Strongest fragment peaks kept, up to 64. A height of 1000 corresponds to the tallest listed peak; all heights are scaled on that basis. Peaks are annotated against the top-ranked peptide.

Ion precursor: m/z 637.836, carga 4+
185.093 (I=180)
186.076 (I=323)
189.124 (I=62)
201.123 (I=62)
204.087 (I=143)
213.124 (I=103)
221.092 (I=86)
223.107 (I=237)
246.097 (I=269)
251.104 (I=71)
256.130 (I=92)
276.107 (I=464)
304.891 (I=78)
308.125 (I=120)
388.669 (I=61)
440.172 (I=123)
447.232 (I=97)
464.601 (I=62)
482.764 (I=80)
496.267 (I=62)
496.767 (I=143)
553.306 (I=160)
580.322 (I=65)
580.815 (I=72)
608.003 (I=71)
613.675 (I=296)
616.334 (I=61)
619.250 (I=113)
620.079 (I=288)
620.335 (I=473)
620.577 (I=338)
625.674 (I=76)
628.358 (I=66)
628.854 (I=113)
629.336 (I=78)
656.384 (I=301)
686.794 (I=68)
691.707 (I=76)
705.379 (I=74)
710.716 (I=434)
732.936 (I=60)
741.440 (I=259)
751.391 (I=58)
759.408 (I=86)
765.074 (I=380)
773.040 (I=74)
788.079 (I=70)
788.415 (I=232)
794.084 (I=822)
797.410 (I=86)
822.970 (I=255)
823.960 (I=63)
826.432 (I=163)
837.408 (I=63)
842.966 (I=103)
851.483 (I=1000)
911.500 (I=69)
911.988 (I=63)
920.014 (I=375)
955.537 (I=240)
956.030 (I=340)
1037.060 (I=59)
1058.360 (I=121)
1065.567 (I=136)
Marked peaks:
- internal PS, 185.093
- internal YG, 221.092
- internal SY-CO, 223.107
- internal SY, 251.104
- b3, 256.130
- internal SYG, 308.125
- y15+++, 613.675
- y21++++, 620.079
- y21++++ isotope, 620.335
- y10++, 656.384
- y17+++, 691.707
- y18+++, 710.716
- y12-NH3++, 732.936
- y12++, 741.440
- y19+++, 765.074
- y20+++, 794.084
- y13++, 822.970
- y21+++, 826.432
- y14-NH3++, 842.966
- y14++, 851.483
- y15-NH3++, 911.500
- y15++, 920.014
- y16++, 955.537
- y17++, 1037.060
- y18++, 1065.567
Sequence: APSYGYAHGYGIPIWRKKRAEQ [near certain, 99%]
PTMs: none
Monoisotopic mass: 2547.3135 Da
Matched intensity: 58%
Cleavages seen: 11 of 21
From protein: Uncharacterized protein (HERILL_LOCUS4010, A0A7R8UHX2)
Observed mass: 2547.315 Da

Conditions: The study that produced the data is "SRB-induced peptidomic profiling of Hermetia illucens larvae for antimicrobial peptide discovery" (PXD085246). The specimen is from Hermetia illucens. Experimental condition: material: whole larvae; time: fifth-instar larvae, 24 h after challenge; treatment: untreated control; extract: 8 M urea lysate, ultrafiltration filtrate (peptides). No protease was used to prepare these peptides. The peptide ions were fragmented by HCD; the mass spectrometer was Q Exactive HF-X.